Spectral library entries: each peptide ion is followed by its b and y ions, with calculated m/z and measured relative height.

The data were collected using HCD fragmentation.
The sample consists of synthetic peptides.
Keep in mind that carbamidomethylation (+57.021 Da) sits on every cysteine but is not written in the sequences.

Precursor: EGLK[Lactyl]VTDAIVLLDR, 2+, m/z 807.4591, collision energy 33
175.119 28 y1
187.071 9 b2
290.146 4 y2
300.155 4 b3
403.230 6 y3
500.271 15 b4
516.314 12 y4
599.340 4 b5
615.382 11 y5
728.466 8 y6
799.504 23 y7
914.531 19 y8
1015.578 100 y9
1114.647 67 y10
1314.763 14 y11

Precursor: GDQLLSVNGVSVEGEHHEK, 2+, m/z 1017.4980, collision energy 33
147.113 13 y1
173.056 11 b2
301.114 100 b3
413.214 23 y3
414.198 49 b4
550.273 22 y4
736.337 32 y6
865.380 12 y7
1051.480 52 y9
1150.549 12 y10
1207.570 22 y11
1321.613 51 y12
1420.682 22 y13
1507.714 34 y14
1620.798 18 y15
1621.782 31 b16

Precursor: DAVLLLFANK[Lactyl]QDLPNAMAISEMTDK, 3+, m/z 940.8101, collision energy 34
147.113 8 y1
187.071 30 b2
262.140 9 y2
286.140 92 b3
363.187 20 y3
399.224 68 b4
494.228 17 y4
512.308 53 b5
623.271 9 y5
625.392 25 b6
654.302 8 y12(2+)
710.303 64 y6
772.460 6 b7
823.387 28 y7
843.497 4 b8
894.424 45 y8
1025.464 30 y9
1096.501 21 y10
1157.656 13 b10
1210.544 15 y11
1307.597 100 y12
1420.681 7 y13
1535.708 11 y14